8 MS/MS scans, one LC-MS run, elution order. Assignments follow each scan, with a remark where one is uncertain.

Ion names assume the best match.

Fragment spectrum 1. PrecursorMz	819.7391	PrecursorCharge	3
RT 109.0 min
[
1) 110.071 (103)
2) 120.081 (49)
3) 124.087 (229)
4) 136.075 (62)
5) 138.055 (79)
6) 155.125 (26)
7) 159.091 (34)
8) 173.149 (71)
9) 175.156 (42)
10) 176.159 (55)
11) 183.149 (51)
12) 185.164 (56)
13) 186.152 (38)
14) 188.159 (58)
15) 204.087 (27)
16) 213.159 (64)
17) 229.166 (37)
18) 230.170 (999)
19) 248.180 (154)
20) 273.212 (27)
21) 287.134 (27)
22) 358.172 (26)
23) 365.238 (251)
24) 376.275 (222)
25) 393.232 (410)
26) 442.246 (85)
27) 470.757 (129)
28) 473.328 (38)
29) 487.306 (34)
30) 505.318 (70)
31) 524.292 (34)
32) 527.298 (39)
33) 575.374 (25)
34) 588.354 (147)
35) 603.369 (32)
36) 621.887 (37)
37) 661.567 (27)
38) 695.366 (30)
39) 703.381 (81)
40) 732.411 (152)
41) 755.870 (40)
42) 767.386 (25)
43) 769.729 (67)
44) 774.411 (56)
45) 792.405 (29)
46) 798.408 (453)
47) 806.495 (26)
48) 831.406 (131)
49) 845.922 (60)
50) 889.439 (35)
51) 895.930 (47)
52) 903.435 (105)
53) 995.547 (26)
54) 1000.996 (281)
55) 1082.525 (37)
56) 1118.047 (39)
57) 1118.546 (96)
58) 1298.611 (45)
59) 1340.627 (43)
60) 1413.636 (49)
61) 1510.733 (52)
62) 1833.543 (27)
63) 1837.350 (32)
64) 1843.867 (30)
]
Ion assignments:
* 376.275 = y1
* 505.318 = y2
* 767.386 = y4
* 393.232 = b1
* 603.369 = b3
* 732.411 = b4
* 845.922 = b12++
* 903.435 = b13++
* 487.306 = y2-H2O
* 588.354 = y3-CH4SO
* 703.381 = y4-CH4SO
* 365.238 = a1
* 575.374 = a3
* 798.408 = parent-CH4SO+++
* 110.071 = imm H
* 136.075 = imm Y
* 159.091 = imm W
* 230.170 = intact tag
Assignment: [TMT6plex]-YPIEHGIITNWDDM[Oxidation]EK[TMT6plex] + a sodium ion in place of a proton (+21.982 Da) (site open) 0.40

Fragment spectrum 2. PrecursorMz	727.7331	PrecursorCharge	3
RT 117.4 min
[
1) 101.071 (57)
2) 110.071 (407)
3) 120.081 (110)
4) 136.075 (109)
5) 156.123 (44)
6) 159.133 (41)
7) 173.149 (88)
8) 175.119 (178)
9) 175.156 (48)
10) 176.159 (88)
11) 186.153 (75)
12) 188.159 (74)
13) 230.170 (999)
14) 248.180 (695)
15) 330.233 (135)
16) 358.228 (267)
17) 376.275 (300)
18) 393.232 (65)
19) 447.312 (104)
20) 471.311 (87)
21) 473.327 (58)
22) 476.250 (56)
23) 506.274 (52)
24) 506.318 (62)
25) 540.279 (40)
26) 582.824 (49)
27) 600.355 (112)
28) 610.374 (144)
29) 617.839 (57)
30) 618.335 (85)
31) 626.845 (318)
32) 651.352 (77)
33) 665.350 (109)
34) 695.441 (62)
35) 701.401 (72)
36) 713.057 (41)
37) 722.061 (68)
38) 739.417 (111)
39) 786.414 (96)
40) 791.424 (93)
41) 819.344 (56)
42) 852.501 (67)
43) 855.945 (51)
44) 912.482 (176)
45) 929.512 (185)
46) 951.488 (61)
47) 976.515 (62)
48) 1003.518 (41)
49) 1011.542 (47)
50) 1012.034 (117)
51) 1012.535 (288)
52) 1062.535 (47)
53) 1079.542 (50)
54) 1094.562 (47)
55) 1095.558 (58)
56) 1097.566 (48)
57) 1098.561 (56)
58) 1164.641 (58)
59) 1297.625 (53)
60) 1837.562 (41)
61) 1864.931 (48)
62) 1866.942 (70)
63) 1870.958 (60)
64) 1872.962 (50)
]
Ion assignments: none made
Assignment: unassigned

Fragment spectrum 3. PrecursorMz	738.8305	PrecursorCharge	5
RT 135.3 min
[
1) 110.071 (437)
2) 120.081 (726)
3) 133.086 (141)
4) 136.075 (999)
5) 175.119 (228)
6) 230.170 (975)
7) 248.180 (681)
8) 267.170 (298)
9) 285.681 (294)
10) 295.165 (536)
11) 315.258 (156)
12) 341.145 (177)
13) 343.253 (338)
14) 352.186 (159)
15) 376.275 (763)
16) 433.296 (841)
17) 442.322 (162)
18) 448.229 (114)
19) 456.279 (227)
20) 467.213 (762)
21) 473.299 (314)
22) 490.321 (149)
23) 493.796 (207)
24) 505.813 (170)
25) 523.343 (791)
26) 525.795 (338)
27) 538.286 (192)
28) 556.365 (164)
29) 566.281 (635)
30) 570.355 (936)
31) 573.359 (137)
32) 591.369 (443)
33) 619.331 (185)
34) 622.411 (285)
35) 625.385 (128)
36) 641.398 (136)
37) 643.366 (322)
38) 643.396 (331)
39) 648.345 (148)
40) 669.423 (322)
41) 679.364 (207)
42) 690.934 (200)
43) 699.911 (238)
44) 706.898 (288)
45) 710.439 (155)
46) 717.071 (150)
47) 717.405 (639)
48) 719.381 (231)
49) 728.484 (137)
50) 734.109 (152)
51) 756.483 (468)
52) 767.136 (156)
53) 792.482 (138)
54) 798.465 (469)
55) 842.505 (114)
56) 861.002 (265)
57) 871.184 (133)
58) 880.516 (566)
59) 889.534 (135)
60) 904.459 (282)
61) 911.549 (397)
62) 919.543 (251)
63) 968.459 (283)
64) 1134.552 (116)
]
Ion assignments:
* 376.275 = y1
* 523.343 = y2
* 622.411 = y3
* 525.795 = y7++
* 343.253 = b1
* 442.322 = b2
* 556.365 = b3
* 643.396 = b4
* 756.483 = b5
* 919.543 = b6
* 734.109 = b14+++
* 767.136 = b15+++
* 842.505 = b17+++
* 880.516 = b18+++
* 792.482 = y5-CH4SO
* 889.534 = y6-CH4SO
* 493.796 = y7-CH4SO++
* 625.385 = b4-H2O
* 315.258 = a1
* 728.484 = a5
* 341.145 = int PEN
* 120.081 = imm F
* 136.075 = imm Y
* 230.170 = intact tag
Assignment: [TMT6plex]-LVNSLYPEGSK[TMT6plex]PVK[TMT6plex]VPENPPSM[Oxidation]VFK[TMT6plex] with an M+1 precursor 0.60 / [TMT6plex]-LVNSLYPEGSK[TMT6plex]PVK[TMT6plex]VPENP[Oxidation]PSMVFK[TMT6plex] with an M+1 precursor 0.15 / [TMT6plex]-LVNSLYPEGSK[TMT6plex]PVK[TMT6plex]VPENPP[Oxidation]SMVFK[TMT6plex] with an M+1 precursor 0.15

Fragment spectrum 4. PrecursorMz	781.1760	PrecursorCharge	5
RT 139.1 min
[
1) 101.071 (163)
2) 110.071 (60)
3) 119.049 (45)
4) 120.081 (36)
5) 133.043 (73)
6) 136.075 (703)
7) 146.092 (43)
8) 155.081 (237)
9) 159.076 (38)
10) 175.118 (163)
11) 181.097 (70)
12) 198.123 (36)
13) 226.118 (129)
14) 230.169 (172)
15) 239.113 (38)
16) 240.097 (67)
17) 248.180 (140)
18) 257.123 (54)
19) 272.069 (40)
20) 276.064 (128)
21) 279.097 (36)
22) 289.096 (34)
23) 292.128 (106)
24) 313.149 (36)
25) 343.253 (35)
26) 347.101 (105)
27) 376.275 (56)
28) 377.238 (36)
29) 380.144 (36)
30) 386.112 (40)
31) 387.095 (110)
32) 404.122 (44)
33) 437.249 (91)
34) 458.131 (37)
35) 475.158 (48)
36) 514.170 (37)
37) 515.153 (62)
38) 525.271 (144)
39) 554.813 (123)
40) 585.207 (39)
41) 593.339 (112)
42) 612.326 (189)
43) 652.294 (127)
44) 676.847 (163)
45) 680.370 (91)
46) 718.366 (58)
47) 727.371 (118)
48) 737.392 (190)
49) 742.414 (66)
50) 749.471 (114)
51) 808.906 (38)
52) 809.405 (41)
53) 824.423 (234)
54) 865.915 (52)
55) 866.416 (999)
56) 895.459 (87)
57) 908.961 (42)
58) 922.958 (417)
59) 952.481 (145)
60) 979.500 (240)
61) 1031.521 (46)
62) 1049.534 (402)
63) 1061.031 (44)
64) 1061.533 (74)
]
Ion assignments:
* 175.118 = y1
* 437.249 = y3
* 593.339 = y5
* 680.370 = y6
* 737.392 = y7
* 824.423 = y8
* 895.459 = y9
* 952.481 = y10
* 1049.534 = y11
* 525.271 = y11++
* 377.238 = b1
* 652.294 = b3
* 554.813 = b5++
* 612.326 = b6++
* 676.847 = b7++
* 727.371 = b8++
* 808.906 = b9++
* 866.416 = b10++
* 922.958 = b11++
* 979.500 = b12++
* 1061.031 = b13++
* 1031.521 = y11-H2O
* 718.366 = b8-H2O++
* 155.081 = int PG
* 159.076 = int AS
* 198.123 = int QP-CO
* 226.118 = int QP
* 257.123 = int QQ
* 276.064 = int C[Carbamidomethyl]D
* 279.097 = int YD
* 289.096 = int QC[Carbamidomethyl]
* 292.128 = int YQ
* 313.149 = int PGAS
* 347.101 = int C[Carbamidomethyl]DA
* 380.144 = int TYD
* 404.122 = int QC[Carbamidomethyl]D
* 475.158 = int QC[Carbamidomethyl]DA
* 101.071 = imm Q
* 120.081 = imm F
* 133.043 = imm C(cam)
* 136.075 = imm Y
* 230.169 = intact tag
* 809.405 = b9++ isotope
* 1061.533 = b13++ isotope
Assignment: [TMT6plex]-FC[Carbamidomethyl]DVK[TMT6plex]DETYDLLYQQC[Carbamidomethyl]DAQPGASGSGVYVR with an M+2 precursor 0.80 / [TMT6plex]-FC[Carbamidomethyl]DVK[TMT6plex]DETYDLLYQ[Deamidated]QC[Carbamidomethyl]DAQPGASGSGVYVR with an M+1 precursor 0.05 / [TMT6plex]-FC[Carbamidomethyl]DVK[TMT6plex]DETYDLLYQQ[Deamidated]C[Carbamidomethyl]DAQPGASGSGVYVR with an M+1 precursor 0.05 / [TMT6plex]-FC[Carbamidomethyl]DVK[TMT6plex]DETYDLLYQQC[Carbamidomethyl]DAQ[Deamidated]PGASGSGVYVR with an M+1 precursor 0.05

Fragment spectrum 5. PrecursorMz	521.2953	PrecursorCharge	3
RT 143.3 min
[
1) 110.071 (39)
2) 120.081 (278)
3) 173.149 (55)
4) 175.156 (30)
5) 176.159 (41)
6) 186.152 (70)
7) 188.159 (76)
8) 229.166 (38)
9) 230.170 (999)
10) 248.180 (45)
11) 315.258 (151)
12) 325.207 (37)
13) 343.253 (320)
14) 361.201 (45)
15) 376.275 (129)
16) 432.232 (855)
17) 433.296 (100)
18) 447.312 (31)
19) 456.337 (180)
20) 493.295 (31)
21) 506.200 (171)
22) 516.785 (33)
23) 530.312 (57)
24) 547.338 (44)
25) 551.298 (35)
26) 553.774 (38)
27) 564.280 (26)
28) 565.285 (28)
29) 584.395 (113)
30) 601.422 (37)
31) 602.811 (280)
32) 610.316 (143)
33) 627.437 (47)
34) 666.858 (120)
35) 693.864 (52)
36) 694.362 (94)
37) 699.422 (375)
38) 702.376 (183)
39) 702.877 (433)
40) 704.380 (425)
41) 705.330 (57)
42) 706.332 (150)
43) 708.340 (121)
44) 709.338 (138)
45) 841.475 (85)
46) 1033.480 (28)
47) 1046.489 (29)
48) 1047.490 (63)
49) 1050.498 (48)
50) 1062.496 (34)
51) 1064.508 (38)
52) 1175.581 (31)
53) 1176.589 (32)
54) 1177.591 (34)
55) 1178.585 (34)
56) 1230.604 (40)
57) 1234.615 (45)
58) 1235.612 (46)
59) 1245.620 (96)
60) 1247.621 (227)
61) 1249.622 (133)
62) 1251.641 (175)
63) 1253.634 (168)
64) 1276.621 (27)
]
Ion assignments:
* 376.275 = y1
* 433.296 = y2
* 547.338 = y3
* 841.475 = y5
* 553.774 = y7++
* 610.316 = y8++
* 343.253 = b1
* 456.337 = b2
* 584.395 = b3
* 530.312 = y3-NH3
* 704.380 = b4-NH3
* 315.258 = a1
* 120.081 = imm F
* 230.170 = intact tag
Assignment: [TMT6plex]-LLQDFFNGK[TMT6plex] plus a sodium ion in place of a proton (+21.982 Da), site not determined 0.90

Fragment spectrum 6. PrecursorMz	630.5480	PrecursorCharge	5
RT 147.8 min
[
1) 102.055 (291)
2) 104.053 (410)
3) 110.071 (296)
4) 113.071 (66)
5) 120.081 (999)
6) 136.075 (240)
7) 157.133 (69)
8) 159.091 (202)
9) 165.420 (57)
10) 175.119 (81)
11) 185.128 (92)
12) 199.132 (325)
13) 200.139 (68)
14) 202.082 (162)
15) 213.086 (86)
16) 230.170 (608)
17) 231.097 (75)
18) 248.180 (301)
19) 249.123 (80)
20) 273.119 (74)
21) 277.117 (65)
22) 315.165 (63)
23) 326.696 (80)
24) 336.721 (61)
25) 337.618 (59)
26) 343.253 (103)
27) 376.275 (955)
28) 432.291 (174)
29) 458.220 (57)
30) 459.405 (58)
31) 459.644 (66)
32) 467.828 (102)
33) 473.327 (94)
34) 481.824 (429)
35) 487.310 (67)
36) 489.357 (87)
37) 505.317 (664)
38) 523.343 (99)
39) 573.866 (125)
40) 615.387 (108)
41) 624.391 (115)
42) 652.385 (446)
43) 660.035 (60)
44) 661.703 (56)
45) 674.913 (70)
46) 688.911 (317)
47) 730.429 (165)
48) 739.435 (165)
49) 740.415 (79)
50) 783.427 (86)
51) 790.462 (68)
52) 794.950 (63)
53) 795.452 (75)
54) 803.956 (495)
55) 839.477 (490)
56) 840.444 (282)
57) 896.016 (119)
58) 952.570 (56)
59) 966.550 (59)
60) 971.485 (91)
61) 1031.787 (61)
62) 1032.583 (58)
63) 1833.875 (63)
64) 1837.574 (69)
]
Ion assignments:
* 376.275 = y1
* 505.317 = y2
* 652.385 = y3
* 326.696 = y3++
* 783.427 = y4
* 840.444 = y5
* 971.485 = y6
* 343.253 = b1
* 432.291 = b3++
* 481.824 = b4++
* 573.866 = b6++
* 624.391 = b7++
* 688.911 = b8++
* 739.435 = b9++
* 803.956 = b10++
* 839.477 = b11++
* 896.016 = b12++
* 487.310 = y2-H2O
* 615.387 = b7-H2O++
* 730.429 = b9-H2O++
* 794.950 = b10-H2O++
* 157.133 = int AL-CO
* 185.128 = int AL
* 202.082 = int SN
* 213.086 = int TE-H2O
* 231.097 = int TE
* 249.123 = int FE-CO
* 273.119 = int ASN
* 277.117 = int FE
* 315.165 = int SNL
* 102.055 = imm E
* 104.053 = imm M
* 120.081 = imm F
* 136.075 = imm Y
* 230.170 = intact tag
* 795.452 = b10-H2O++ isotope
Assignment: [TMT6plex]-IYK[TMT6plex]VPSTETEALASNLMGMFEK[TMT6plex] with an M+2 precursor 0.98

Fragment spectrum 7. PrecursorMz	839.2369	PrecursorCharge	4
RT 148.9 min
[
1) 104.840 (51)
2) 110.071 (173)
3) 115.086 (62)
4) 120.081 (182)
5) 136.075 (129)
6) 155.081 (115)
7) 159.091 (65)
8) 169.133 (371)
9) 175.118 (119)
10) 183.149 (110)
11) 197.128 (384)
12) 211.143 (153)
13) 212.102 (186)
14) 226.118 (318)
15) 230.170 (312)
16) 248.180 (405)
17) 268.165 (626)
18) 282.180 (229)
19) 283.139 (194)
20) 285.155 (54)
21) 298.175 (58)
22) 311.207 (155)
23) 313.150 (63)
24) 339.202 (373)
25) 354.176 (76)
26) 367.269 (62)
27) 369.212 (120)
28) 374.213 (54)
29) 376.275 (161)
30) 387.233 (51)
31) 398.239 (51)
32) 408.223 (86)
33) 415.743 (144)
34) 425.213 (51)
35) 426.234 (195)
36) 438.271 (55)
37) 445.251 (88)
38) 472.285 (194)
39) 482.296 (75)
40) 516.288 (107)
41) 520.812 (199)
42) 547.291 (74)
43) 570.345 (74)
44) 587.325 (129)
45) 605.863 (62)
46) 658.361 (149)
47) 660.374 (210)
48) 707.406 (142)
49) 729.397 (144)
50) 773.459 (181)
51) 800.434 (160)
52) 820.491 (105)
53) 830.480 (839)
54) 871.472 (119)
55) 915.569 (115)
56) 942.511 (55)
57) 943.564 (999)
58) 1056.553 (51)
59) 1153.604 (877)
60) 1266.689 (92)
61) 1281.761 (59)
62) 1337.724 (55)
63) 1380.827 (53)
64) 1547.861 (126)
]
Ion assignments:
* 175.118 = y1
* 374.213 = y4
* 445.251 = y5
* 516.288 = y6
* 587.325 = y7
* 658.361 = y8
* 729.397 = y9
* 800.434 = y10
* 871.472 = y11
* 942.511 = y12
* 1056.553 = y13
* 1153.604 = y14
* 1266.689 = y15
* 1337.724 = y16
* 1547.861 = y18
* 547.291 = b3
* 660.374 = b4
* 773.459 = b5
* 830.480 = b6
* 943.564 = b7
* 1281.761 = b11
* 1380.827 = b12
* 915.569 = a7
* 155.081 = int PG
* 169.133 = int PV-CO
* 183.149 = int LP-CO
* 197.128 = int PV
* 211.143 = int LP
* 212.102 = int PN
* 226.118 = int PGA
* 268.165 = int GLP
* 282.180 = int PLA
* 283.139 = int PNA
* 285.155 = int AAAA
* 298.175 = int LSP
* 339.202 = int PVAA
* 354.176 = int PNAA
* 369.212 = int ALSP
* 425.213 = int PNAAA
* 426.234 = int PGALS
* 438.271 = int PVAAV
* 230.170 = intact tag
Assignment: [TMT6plex]-ETSLLGLPVAAVPGALSPLAIPNAAAAAAAAAAGR with an M+1 precursor 0.99

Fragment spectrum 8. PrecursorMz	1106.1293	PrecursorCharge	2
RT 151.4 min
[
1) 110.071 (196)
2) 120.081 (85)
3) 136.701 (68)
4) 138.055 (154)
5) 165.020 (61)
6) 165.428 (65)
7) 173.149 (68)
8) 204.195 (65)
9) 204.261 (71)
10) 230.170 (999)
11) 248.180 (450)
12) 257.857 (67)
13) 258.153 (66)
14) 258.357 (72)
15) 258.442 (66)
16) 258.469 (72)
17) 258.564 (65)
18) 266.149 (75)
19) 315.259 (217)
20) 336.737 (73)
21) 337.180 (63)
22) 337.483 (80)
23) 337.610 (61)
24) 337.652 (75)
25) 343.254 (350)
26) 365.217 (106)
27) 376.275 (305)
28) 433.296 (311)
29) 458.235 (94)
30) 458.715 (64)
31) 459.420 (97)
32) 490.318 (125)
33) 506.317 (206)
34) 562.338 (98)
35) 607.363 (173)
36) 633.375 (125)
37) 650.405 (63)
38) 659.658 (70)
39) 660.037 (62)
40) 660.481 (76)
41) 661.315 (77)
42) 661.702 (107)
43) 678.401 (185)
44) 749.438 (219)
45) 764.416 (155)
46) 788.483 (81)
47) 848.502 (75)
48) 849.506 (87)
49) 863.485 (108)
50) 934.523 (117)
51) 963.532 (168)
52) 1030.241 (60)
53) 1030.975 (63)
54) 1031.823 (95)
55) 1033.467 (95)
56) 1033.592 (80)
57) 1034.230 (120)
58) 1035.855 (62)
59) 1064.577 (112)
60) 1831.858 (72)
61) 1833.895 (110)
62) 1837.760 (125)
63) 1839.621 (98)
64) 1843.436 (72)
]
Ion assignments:
* 376.275 = y1
* 433.296 = y2
* 562.338 = y3
* 633.375 = y4
* 764.416 = y5
* 863.485 = y6
* 934.523 = y7
* 1033.592 = y8
* 343.254 = b1
* 506.317 = b2
* 607.363 = b3
* 678.401 = b4
* 749.438 = b5
* 848.502 = b6
* 963.532 = b7
* 1064.577 = b8
* 315.259 = a1
* 650.405 = a4
* 230.170 = intact tag
* 849.506 = b6 isotope
Assignment: [TMT6plex]-LYTAAVDTIVAVMAEGK[TMT6plex] with an M+1 precursor 0.99

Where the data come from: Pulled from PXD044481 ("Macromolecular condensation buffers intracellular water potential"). Material from Mus musculus was analysed. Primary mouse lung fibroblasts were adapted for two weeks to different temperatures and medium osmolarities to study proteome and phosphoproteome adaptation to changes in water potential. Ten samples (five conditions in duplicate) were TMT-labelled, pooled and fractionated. Recorded for this sample: material: primary lung fibroblasts; tmt channels: control, hypoosmotic, hyperosmotic, low temperature, high temperature (duplicates) mixed in one run. Protease for the digest: trypsin. Fragmentation by HCD; spectra measured on Q Exactive.